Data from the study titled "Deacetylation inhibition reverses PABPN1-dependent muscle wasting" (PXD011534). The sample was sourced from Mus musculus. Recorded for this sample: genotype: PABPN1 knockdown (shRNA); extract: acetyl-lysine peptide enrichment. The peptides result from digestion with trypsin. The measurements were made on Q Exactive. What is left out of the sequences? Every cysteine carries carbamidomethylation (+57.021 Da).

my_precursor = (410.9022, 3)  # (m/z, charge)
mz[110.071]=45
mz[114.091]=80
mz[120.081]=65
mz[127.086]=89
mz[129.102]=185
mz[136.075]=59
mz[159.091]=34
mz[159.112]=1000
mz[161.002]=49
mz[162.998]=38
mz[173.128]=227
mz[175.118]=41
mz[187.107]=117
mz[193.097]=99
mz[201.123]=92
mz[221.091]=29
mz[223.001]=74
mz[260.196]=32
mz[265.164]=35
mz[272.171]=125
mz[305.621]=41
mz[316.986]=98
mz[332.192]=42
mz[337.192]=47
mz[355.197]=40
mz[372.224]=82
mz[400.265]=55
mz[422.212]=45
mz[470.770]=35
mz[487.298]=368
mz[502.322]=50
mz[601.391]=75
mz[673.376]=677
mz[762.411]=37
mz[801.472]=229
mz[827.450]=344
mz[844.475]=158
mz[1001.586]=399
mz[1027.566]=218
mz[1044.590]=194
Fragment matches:
159.091,immonium W
159.112,a2
173.128,int(SL-CO)
175.118,y1
187.107,b2
201.123,int(SL)
272.171,y2
337.192,y5(2+)
372.224,int(SLK[Carbamyl])
400.265,y3
470.770,y7-NH3(2+)
487.298,y4
673.376,y5
827.450,y6-NH3
844.475,y6
1027.566,y8-NH3
1044.590,y8
Peptide: SVSLK[Carbamyl]WSKPR
Confidence in the match: probable
Chemical formula: C55H91N17O15; Monoisotopic mass: 1229.6881 Da; Error: -2.7 ppm; Cleavages seen: 7 of 9; Organism: Mus musculus